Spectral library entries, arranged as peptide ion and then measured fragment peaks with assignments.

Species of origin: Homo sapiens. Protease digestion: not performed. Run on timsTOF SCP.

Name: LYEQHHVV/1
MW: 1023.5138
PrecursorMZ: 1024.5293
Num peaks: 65
266.124 9 int(QH)
275.129 8 int(HH)
293.116 5 int(YE)
354.216 25 y3
356.187 8
374.190 9 int(HHV)
385.155 7
397.256 8
406.197 6 b3
426.134 7
438.198 3
440.207 8
486.221 9
491.278 8 y4
498.232 10
499.268 5
502.258 9 int(QHHV)
506.265 6
508.257 6
514.224 5
518.194 6
532.229 7 int(EQHH)
576.256 14
598.306 6
601.323 6
602.305 15 y5-NH3
613.972 5
619.326 19 y5
626.324 9
630.397 14
643.320 98 a5
655.410 6
671.320 65 b5
671.826 5
675.020 1
689.325 6
695.286 6
705.276 7
709.362 4
748.369 18 y6
780.394 33
781.386 6
784.396 6
786.362 8
794.362 5
795.486 6
808.376 94 b6
810.091 4
810.321 3
820.405 10
833.443 5
859.436 8
879.463 21
887.756 9
907.442 100 b7
909.520 6
910.096 6
912.447 17
925.463 9
981.575 6
1006.392 7
1006.515 9 precursor-H2O
1007.515 19 precursor-NH3
1008.554 3
1027.974 7
Confidence: 99%

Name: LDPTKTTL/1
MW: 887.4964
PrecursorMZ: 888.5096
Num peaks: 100
298.180 3 a3
309.193 3 int(PTK-H2O)
314.143 3
327.204 27 int(PTK)
328.212 7 int(PTK) M+1
351.223 2
353.218 3
366.249 5
374.142 4
374.217 4
392.234 5
401.256 3
404.158 4
408.273 4
414.214 4
427.224 4 b4
428.228 14
429.258 4
432.261 3
435.279 4
442.231 4 int(DPTK)
444.232 10
452.289 4
454.245 5
462.290 20 y4
486.252 6
488.263 3
493.274 5
511.288 10
513.349 5
528.317 5
529.301 7 int(PTKTT)
530.298 4 int(PTKTT) M+1
533.239 5
537.290 10 b5-H2O
540.256 5
546.332 4 y5-NH3
553.263 7
553.354 3
555.318 44 b5
559.316 4
563.348 9 y5
565.395 3
583.292 4
594.337 9
611.339 10
612.330 5
614.383 4
620.342 16
630.393 5
638.347 8 b6-H2O
642.395 14 y6-H2O
644.329 8
646.401 5
653.354 6
654.306 8
656.363 82 b6
658.366 11
660.396 100 y6
672.349 4
687.322 5
690.418 3
697.399 5
700.315 3
707.313 4
708.379 2
726.403 7
730.415 3
740.401 8 b7-NH3
743.451 3
748.388 5
750.457 6
757.408 31 b7
762.128 3
768.360 4
773.408 4
775.422 26 y7
782.432 11
786.410 7
788.450 6
809.455 7
816.423 4
818.402 6
819.525 5
826.465 4
827.362 5
835.487 3
842.476 3
843.429 7
845.490 12
847.451 4
852.493 13
859.467 18
861.453 9
861.519 9
869.463 12
870.682 4
871.475 26 precursor-NH3
890.383 12
891.472 14
Confidence: 99%